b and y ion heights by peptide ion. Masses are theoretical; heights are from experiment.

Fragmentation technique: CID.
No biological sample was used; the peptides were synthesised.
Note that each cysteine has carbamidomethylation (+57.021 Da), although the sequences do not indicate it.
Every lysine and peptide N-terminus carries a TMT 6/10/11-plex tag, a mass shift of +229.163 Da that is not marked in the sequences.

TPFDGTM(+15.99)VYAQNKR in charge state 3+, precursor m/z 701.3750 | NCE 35
266.692	1	y2++
331.218	27	b1
423.261	4	y5++
504.793	4	y6++
532.377	1	y2
554.327	7	y7++
575.339	3	b3
646.420	6	y3
690.366	46	b4
706.880	15	y10++
764.393	7	y11++
774.478	3	y4
845.515	7	y5
848.435	3	b6
886.454	100	y13++
964.503	10	b13++
995.471	3	b7
1008.579	4	y6
1094.539	3	b8

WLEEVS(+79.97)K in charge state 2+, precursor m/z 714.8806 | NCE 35
376.276	100	y1
416.250	18	b1
529.334	27	b2
543.274	18	y2
642.343	18	y3
658.376	55	b3
787.419	23	b4
886.487	14	b5
900.428	14	y5
1013.512	9	y6
1053.486	5	b6

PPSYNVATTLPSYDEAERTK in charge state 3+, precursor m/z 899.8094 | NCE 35
317.216	14	y3++
376.276	64	y1
417.256	14	y5++
477.323	21	y2
481.777	86	y6++
511.308	21	b3
620.822	7	y8++
633.424	29	y3
664.338	7	y9++
674.371	36	b4
712.865	64	y10++
762.467	43	y4
769.407	43	y11++
788.414	100	b5
819.930	21	y12++
833.504	29	y5
870.454	93	y13++
887.482	57	b6
905.973	7	y14++
955.507	14	y15++
958.520	36	b7
962.547	36	y6
1012.529	50	y16++
1059.567	21	b8
1077.574	14	y7
1094.060	14	y17++
1111.052	14	b18++
1137.576	7	y18++
1160.615	29	b9
1161.576	29	b19++
1186.103	21	y19++
1240.637	21	y8
1273.699	57	b10
1327.669	14	y9
1424.722	86	y10
1537.806	7	y11
1735.874	14	b14

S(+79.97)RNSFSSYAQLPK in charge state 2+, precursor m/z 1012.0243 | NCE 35
376.276	16	y1
397.169	2	b1
473.328	100	y2
474.789	17	y6++
553.270	2	b2
586.413	18	y3
619.774	1	b8++
635.356	2	y9++
655.292	1	b9++
667.313	1	b3
714.471	9	y4
719.322	3	b10++
735.893	6	y11++
754.345	1	b4
775.864	7	b11++
785.508	17	y5
813.944	18	y12++
824.390	19	b12++
901.413	5	b5
948.572	95	y6
988.445	4	b6
1035.604	7	y7
1122.636	9	y8
1238.540	2	b8
1269.704	4	y9
1309.578	6	b9
1356.736	5	y10
1437.636	10	b10
1470.779	8	y11
1550.720	35	b11
1626.880	2	y12
1647.773	3	b12

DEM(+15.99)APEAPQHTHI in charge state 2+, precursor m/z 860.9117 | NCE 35
269.161	11	y2
345.197	17	b1
370.208	11	y3
474.240	11	b2
507.267	11	y4
621.275	11	b3
676.311	22	b10++
692.312	28	b4
726.835	61	b11++
732.379	61	y6
795.364	100	b12++
803.416	44	y7
918.408	50	b6
989.445	78	b7
1029.511	33	y9
1100.548	6	y10
1214.556	33	b9
1247.584	6	y11
1351.615	17	b10
1376.626	11	y12
1452.663	11	b11

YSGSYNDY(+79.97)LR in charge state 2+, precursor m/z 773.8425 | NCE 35
288.203	4	y2
393.234	23	b1
462.187	6	y6++
480.266	19	b2
505.703	6	y7++
531.233	85	y3
534.213	2	y8++
537.287	16	b3
577.729	4	y9++
624.319	18	b4
646.260	19	y4
760.303	20	y5
787.382	14	b5
901.425	18	b6
923.366	17	y6
1010.398	14	y7
1016.452	100	b7
1067.419	22	y8
1154.451	37	y9
1259.482	21	b8
1372.566	33	b9

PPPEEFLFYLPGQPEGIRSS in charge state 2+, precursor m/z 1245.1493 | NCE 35
519.289	14	y5
521.328	2	b3
650.371	15	b4
652.336	1	y12++
745.384	22	y7
779.414	17	b5
782.412	1	y14++
855.946	3	y15++
873.442	3	y8
926.482	18	b6
930.464	8	y9
984.989	2	y17++
1027.517	100	y10
1033.515	2	y18++
1039.566	26	b7
1082.042	8	y19++
1140.601	30	y11
1149.112	17	b18++
1186.635	29	b8
1192.628	10	b19++
1303.664	19	y12
1349.698	41	b9
1450.733	21	y13
1462.782	57	b10
1563.817	10	y14
1616.856	2	b12
1710.885	13	y15
1744.915	12	b13
1839.928	7	y16
1841.968	6	b14
1968.970	1	y17
1971.010	6	b15

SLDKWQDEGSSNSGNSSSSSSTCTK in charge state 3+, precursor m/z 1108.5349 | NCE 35
376.276	7	y1
430.286	3	b2
451.789	6	b4++
477.323	4	y2
544.829	5	b5++
545.313	42	b3
608.858	11	b6++
630.801	1	y10++
637.354	12	y3
666.372	100	b7++
716.333	2	y12++
730.893	17	b8++
738.402	12	y4
759.404	4	b9++
759.849	5	y13++
802.920	8	b10++
816.870	1	y14++
825.434	17	y5
846.436	5	b11++
902.571	4	b4
903.902	17	y16++
912.466	15	y6
932.413	1	y17++
946.973	14	b13++
975.484	7	b14++
999.498	19	y7
1032.505	17	b15++
1054.448	8	y19++
1076.021	59	b16++
1086.530	28	y8
1088.651	21	b5
1119.537	3	b17++
1163.053	9	b18++
1173.562	23	y9
1206.569	13	b19++
1211.517	2	y21++
1216.709	9	b6
1250.085	8	b20++
1260.594	18	y10
1293.601	8	b21++
1331.736	15	b7
1344.125	4	b22++
1374.637	6	y11
1390.146	77	y22++
1424.141	8	b23++
1431.658	15	y12
1447.659	3	y23++
1460.779	8	b8
1474.664	9	b24++
1504.201	1	y24++
1517.800	3	b9
1518.690	11	y13
1604.832	5	b10
1632.733	4	y14
1691.864	2	b11
1719.765	4	y15
1805.907	2	b12
1806.797	3	y16
1863.819	6	y17
1949.960	2	b14
1992.861	13	y18

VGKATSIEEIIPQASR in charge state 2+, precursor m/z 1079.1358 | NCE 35
329.239	3	b1
333.188	5	y3
521.780	45	y9++
558.299	82	y5
622.884	13	b8++
671.383	21	y6
672.362	8	y12++
687.406	37	b9++
743.518	42	b3
784.468	26	y7
800.490	18	b11++
814.555	18	b4
886.509	11	y14++
913.045	3	b13++
913.510	37	y8
915.020	53	y15++
915.603	42	b5
948.564	13	b14++
992.080	8	b15++
1002.635	34	b6
1042.553	24	y9
1115.719	13	b7
1155.637	11	y10
1242.669	21	y11
1244.761	34	b8
1343.717	21	y12
1373.804	39	b9
1414.754	29	y13
1486.888	39	b10
1599.972	100	b11
1825.083	3	b13
1829.033	18	y15
1983.153	8	b15